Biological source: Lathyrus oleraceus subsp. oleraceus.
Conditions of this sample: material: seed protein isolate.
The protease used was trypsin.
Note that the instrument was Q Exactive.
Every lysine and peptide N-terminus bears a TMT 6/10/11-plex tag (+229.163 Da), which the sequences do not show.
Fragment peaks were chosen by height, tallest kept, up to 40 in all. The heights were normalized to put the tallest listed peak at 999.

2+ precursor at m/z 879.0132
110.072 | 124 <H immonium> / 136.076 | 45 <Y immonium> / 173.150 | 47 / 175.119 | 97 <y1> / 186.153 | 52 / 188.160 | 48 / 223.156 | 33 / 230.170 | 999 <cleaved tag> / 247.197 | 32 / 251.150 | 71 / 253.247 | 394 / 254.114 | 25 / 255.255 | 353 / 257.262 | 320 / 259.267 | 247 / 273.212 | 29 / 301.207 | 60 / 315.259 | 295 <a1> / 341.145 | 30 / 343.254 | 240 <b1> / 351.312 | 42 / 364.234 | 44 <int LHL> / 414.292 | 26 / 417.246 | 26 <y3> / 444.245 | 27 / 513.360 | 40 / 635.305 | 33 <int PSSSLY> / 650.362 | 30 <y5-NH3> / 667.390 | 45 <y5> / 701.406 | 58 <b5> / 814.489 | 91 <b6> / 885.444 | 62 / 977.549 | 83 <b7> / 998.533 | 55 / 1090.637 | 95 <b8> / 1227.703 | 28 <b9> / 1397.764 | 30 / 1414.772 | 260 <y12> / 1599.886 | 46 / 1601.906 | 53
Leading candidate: LPSSSLYLHLIER
Assignment confidence: firm
Close rivals: nothing close
PTMs: only the fixed ones
Elemental formula: C78[13C]4H134N19[15N]O22
Calculated monoisotopic mass: 1756.0086 Da
Precursor mass error: +1.8 ppm
Explained intensity: 55%
Bonds covered: 8 of 12
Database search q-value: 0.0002
Protein: VOC domain-containing protein (KIW84_046429, A0A9D4XQY0)
Position in protein: 64-76
Organism: Pisum sativum
Order not shown by the fragments: P2-S5, I11-E12